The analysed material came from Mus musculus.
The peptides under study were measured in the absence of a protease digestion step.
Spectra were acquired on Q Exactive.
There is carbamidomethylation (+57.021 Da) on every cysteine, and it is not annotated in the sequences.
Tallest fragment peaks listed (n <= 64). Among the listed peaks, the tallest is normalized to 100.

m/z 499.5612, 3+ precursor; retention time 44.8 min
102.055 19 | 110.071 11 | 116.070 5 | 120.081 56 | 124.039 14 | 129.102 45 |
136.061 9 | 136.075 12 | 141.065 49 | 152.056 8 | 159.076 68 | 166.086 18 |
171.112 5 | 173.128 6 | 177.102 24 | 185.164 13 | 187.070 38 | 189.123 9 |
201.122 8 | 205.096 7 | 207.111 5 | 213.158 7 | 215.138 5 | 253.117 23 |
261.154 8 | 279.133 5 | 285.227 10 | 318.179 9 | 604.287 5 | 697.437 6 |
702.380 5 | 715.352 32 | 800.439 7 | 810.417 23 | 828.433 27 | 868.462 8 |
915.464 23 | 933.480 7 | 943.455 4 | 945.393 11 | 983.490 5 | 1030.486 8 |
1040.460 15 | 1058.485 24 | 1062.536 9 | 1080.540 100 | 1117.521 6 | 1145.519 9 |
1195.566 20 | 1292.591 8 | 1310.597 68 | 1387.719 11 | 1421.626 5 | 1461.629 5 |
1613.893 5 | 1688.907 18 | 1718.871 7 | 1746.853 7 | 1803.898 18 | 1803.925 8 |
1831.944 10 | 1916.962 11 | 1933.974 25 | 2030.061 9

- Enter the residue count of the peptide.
  It has 13 residues.

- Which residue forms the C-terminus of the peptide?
  Phenylalanine, i.e. F.

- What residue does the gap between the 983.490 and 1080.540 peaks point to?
  A gap of 97.050 fits proline (P), residue mass 97.053.

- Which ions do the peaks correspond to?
  * 166.086 = y1 +F
* 253.117 = y2 +S
* 868.462 = y7
* 983.490 = y8 +D
* 1080.540 = y9 +P
* 1195.566 = y10 +D
* 1310.597 = y11 +D
* 187.070 = b2 +GE
* 1062.536 = y9-H2O
* 1292.591 = y11-H2O
* 1421.626 = y12-H2O
* 159.076 = a2
* 173.128 = int. LS-CO
* 201.122 = int. LS
* 715.352 = int. PDRSMK
* 102.055 = imm. E
* 120.081 = imm. F

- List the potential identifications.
  GEDDPDRSMKLSF
Confidence: 99%
Next best: n/a

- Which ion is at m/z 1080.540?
  m/z: 1080.540 | Ion: y9 | Description: the last 9 residues (PDRSMKLSF), charge 1+

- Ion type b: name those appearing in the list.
  b2.

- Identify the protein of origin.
  Chromogranin-A (Chga, P26339), residues 376 to 388.